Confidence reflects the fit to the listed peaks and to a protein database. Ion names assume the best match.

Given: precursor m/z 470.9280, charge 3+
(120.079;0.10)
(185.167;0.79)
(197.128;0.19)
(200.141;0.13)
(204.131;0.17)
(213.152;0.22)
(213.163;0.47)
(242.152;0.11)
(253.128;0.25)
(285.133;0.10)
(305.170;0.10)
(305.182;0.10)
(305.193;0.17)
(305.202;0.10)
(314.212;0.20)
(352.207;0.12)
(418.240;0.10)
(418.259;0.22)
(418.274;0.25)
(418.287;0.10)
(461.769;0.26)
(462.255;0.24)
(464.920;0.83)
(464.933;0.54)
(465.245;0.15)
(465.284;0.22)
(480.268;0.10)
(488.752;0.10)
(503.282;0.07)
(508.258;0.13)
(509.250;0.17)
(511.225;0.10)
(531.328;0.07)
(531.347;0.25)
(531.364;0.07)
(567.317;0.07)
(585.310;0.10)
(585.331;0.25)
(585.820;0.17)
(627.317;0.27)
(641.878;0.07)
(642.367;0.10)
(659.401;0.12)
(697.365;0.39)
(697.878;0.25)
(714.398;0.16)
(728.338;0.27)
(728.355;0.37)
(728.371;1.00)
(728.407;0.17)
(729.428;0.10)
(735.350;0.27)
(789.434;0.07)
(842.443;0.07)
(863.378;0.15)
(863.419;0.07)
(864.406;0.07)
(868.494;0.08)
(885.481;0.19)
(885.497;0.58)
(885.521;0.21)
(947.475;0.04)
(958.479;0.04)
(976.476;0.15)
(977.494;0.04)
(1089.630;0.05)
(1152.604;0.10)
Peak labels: 204.13 = y2, 305.18 = y3, 418.26 = y4, 531.35 = y5, 659.40 = y6, 885.50 = y8, 585.31 = y10^2+, 242.15 = b2, 642.37 = y6-NH3, 868.49 = y8-NH3, 1152.60 = y10-NH3, 508.26 = b4-H2O, 509.25 = b4-NH3, 735.35 = b6-NH3, 863.42 = b7-NH3, 976.48 = b8-NH3, 488.75 = b8-NH3^2+, 464.92 = parent-H2O^3+, 465.25 = parent-NH3^3+, 511.23 = int. FHPE, 120.08 = immonium F
Hits:
- QLFHPEQLITGK (likely, 70%)
- QLFHPEQIITGK (long shot, 30%)

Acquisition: The analysed material came from Opisthorchis viverrini. Conditions of this sample: material: 120k extracellular vesicles from adult worm excretory/secretory products; medium: RPMI 1640 with 1% glucose; extract: surface peptides (trypsin shaving). The protease used was trypsin. The peptides were measured on TripleTOF 6600.